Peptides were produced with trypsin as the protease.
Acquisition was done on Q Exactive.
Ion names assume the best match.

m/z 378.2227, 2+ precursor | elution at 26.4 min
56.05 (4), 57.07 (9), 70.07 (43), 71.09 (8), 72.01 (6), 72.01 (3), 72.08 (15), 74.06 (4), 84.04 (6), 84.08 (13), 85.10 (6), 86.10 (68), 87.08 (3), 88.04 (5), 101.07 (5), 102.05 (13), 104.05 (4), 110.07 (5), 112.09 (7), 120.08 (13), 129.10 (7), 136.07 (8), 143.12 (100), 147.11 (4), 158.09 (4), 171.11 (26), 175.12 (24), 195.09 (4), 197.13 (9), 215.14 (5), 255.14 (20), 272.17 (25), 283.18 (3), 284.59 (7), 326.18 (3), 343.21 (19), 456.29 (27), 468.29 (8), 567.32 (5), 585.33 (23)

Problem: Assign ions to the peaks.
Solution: y1 +R at 175.12; y2 +P at 272.17; y3 +A at 343.21; y4 +L at 456.29; y5 +E at 585.33; b2 +GL at 171.11; y1-NH3 at 158.09; y2-NH3 at 255.14; y3-NH3 at 326.18; y5-H2O at 567.32; a2 at 143.12; Imm-P at 70.07; Imm-E-H2O at 84.04; Imm-L/I at 86.10; Imm-E at 102.05; Imm-R-NH3 at 112.09

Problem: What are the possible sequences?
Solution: GLELAPR 99%